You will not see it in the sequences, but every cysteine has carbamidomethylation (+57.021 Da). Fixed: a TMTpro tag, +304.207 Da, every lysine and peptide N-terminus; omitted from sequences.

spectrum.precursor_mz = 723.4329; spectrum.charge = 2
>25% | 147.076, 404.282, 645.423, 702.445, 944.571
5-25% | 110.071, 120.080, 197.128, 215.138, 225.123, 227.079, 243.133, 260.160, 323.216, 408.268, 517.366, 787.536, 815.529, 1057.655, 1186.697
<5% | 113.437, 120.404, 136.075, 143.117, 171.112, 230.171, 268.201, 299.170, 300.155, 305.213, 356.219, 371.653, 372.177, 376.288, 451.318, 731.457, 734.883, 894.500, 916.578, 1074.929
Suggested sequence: VLQGLEIELQ (prob. 99%)
PTMs: only the fixed ones; Formula: C59[13C]7H113N13[15N]2O20; Precursor mass error: +3.5 ppm; Bond coverage: 9 of 9; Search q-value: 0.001; Species: Homo sapiens; Precursor neutral mass: 1444.851 Da; Peptide ends: one end was not made by the enzyme; Residues the ladder does not order: none
Fragment ions: 702.445: b4+, 944.571: b6+, 147.076: y1+, 404.282: b1+, 645.423: b3+, 815.529: b5+, 517.366: b2+, 260.160: y2+, 243.133: y2-NH3+, 1186.697: b8+, 1057.655: b7+, 787.536: a5+, 305.213: whole tag, 300.155: int. GLE, 376.288: a1+, 171.112: int. GL, 143.117: int. GL-CO, 356.219: int. LEI, 372.177: y3-NH3+, 916.578: a6+, 299.170: int. LQG

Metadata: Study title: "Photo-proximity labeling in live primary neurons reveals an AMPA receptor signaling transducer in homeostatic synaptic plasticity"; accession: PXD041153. Taxon: Rattus norvegicus. Photo-proximity labeling with antibody-conjugated flavin photocatalysts was used in live primary rat neurons to biotinylate and recover proteins near the GluA1 subunit of AMPA receptors. Enriched proteins were quantified by TMT multiplexed proteomics to find interactors, leading to a calcium sensor involved in homeostatic plasticity. Sample conditions: material: primary neurons. Digestion enzyme: trypsin. Acquisition was done on Orbitrap Exploris 480. Multiply charged fragments may be listed at their singly charged m/z, since the data were charge-deconvoluted.